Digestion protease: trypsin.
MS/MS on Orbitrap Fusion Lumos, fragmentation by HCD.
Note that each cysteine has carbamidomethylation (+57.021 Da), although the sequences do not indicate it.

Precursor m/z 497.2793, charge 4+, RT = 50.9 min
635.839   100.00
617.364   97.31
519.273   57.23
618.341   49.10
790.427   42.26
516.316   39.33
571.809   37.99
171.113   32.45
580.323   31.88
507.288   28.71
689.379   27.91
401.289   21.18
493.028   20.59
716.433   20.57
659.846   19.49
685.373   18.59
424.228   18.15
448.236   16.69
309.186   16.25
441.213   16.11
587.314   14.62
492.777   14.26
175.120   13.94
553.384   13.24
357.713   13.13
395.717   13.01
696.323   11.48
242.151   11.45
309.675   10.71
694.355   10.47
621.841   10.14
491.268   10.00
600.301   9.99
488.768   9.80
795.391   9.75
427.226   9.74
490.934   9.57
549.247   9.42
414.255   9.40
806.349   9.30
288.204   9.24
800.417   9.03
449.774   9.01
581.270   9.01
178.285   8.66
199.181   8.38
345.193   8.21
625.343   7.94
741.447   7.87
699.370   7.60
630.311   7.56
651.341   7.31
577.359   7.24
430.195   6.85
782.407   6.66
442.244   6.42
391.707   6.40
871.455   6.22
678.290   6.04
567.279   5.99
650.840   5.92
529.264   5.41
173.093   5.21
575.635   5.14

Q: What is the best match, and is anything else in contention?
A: RLIGHHIADEQVTDILR - 99%

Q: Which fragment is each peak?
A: [(171.113, "int. IG"), (175.120, "y1"), (288.204, "y2"), (309.186, "y5++"), (357.713, "b6++"), (401.289, "y3"), (414.255, "b7++"), (424.228, "b11+++"), (449.774, "b8++"), (490.934, "b13+++"), (491.268, "b13+++ M+1"), (492.777, "prec-H2O++++"), (493.028, "prec-NH3++++"), (507.288, "b9++"), (516.316, "y4"), (571.809, "b10++"), (577.359, "b5"), (617.364, "y5"), (635.839, "b11++"), (685.373, "b12++"), (716.433, "y6")]

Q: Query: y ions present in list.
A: y1, y2, y3, y4, y5 and y6.

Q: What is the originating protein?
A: Phenylalanine--tRNA ligase beta subunit (pheT, Q8XE32), residues 415 to 431.

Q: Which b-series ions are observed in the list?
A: b5, b6, b7, b8, b9, b10, b11, b12 and b13.

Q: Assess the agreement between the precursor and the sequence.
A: The expected m/z is 497.2774, making the error +3.7 ppm.